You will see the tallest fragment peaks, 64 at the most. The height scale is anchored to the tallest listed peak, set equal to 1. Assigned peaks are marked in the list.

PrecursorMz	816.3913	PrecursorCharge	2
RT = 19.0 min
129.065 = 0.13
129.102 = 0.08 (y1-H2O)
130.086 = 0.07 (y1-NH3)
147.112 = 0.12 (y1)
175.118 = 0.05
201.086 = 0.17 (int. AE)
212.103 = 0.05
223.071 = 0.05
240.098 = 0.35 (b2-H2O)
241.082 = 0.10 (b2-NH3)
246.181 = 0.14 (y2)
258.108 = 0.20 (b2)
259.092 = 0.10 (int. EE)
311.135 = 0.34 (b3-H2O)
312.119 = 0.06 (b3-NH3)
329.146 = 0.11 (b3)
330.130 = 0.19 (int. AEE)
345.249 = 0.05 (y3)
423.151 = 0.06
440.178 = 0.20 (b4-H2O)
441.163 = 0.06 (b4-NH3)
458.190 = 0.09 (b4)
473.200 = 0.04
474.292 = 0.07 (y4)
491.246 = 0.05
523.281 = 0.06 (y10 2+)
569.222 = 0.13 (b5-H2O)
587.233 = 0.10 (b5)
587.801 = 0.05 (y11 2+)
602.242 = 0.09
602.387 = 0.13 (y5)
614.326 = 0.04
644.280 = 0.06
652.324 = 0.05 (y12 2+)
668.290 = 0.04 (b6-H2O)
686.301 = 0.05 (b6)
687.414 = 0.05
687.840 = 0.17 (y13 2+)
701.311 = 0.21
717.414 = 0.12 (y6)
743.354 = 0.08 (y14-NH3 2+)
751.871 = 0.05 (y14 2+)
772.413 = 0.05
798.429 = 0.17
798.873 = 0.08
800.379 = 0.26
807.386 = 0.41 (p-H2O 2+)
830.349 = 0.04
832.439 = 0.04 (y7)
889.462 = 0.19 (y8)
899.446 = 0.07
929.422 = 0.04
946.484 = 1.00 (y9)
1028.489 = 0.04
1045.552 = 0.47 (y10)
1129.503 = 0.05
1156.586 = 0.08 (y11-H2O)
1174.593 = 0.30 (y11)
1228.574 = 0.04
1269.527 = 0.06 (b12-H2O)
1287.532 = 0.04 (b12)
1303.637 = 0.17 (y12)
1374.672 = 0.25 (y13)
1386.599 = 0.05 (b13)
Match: EQAEEVGGDDKEVVK, probability 99%
Chemical formula: C67H110N18O29
Theoretical neutral mass: 1630.7686 Da
Precursor mass error: -0.3 ppm
Matched intensity: 79%
Cleavages seen: 14 of 14
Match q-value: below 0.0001
Protein's organism: Pisum sativum
Observed mass: 1630.768 Da

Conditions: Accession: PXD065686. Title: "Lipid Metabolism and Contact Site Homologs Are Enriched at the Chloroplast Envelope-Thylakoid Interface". The sample was taken from Lathyrus oleraceus. Conditions of this sample: material: chloroplast membrane fraction; extract: sucrose gradient membrane fraction, in-gel tryptic digest. Proteins were subjected to digestion with trypsin. The experiment used Orbitrap Eclipse as its mass spectrometer.